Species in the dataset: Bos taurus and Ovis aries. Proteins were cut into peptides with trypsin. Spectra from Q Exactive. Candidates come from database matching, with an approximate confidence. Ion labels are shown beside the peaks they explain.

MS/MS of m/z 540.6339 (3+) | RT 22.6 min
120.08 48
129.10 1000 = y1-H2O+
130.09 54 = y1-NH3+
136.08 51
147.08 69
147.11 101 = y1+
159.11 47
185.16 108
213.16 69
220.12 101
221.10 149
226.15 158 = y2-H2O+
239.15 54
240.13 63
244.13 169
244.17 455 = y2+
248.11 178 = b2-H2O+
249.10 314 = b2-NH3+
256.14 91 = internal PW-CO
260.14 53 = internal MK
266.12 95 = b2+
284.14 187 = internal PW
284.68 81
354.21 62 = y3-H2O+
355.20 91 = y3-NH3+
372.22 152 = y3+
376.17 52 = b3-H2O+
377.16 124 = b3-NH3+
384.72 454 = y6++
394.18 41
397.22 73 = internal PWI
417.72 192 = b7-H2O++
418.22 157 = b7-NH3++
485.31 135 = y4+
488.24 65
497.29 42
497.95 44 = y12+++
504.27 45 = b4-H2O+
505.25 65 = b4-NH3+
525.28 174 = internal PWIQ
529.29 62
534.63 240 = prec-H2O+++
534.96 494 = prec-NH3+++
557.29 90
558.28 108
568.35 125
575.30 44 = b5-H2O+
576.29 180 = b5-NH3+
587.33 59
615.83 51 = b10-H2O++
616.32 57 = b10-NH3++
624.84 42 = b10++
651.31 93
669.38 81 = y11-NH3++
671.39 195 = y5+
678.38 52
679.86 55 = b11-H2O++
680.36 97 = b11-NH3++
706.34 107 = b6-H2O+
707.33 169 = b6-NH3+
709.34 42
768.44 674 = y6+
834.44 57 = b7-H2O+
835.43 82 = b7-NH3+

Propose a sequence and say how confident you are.
QHQKAMKPWIQPK (99%)